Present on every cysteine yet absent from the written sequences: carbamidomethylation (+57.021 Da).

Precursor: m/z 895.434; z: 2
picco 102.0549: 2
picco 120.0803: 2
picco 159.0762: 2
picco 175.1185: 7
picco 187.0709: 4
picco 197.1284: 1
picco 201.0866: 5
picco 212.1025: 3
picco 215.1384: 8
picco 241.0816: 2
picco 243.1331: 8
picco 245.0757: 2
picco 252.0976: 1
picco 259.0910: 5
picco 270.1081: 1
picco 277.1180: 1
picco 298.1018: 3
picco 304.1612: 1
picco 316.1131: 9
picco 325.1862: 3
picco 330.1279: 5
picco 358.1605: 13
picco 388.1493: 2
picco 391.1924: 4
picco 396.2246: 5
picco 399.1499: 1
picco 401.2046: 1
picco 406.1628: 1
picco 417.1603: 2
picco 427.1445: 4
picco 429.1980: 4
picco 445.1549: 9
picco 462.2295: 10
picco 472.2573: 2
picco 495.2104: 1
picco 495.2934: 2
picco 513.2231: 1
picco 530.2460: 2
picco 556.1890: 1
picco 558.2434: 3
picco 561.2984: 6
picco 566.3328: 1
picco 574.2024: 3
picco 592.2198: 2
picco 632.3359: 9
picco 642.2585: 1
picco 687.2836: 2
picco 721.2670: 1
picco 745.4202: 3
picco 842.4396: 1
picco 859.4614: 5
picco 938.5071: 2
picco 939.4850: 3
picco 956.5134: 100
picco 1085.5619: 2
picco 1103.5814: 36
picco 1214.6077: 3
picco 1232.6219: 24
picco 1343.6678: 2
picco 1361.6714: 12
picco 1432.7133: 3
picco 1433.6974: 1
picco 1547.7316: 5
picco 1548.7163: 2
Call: IEDAEEFPNLAVASER
How sure: 99%
Elemental formula: C77H120N20O29; Share of listed intensity explained: 93%; Bond coverage: 14 of 15; Neutral mass: 1788.853 Da
Fragment assignments: 956.5134 y9; 1103.5814 y10; 1232.6219 y11; 358.1605 b3; 1361.6714 y12; 462.2295 y4; 632.3359 y6; 445.1549 EDAE internal; 316.1131 EDA internal; 243.1331 b2; 215.1384 a2; 175.1185 y1; 561.2984 y5; 859.4614 y8; 259.0910 EE internal; 1547.7316 y14; 201.0866 AE internal; 330.1279 AEE internal; 396.2246 PNLA internal; 187.0709 DA internal; 391.1924 y3; 429.1980 b4; 325.1862 PNL internal; 1214.6077 y11-H2O; 939.4850 y9-NH3; 1432.7133 y13; 212.1025 PN internal; 298.1018 EDA-H2O internal; 745.4202 y7; 558.2434 b5; 495.2934 PNLAV internal; 159.0762 AS internal; 245.0757 ED internal; 530.2460 a5; 241.0816 EE-H2O internal; 102.0549 imm(E); 472.2573 FPNL internal; 687.2836 b6; 1085.5619 y10-H2O; 388.1493 EEF-H2O internal; 1343.6678 y12-H2O; 120.0803 imm(F); 938.5071 y9-H2O; 401.2046 a4; 566.3328 PNLAVA internal; 842.4396 y8-NH3; 406.1628 EEF internal; 304.1612 y2; 277.1180 EF internal

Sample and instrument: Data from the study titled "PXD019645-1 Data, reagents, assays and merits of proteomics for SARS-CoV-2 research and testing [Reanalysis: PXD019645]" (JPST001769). Digestion protease: trypsin. Instrument | Orbitrap Fusion Lumos.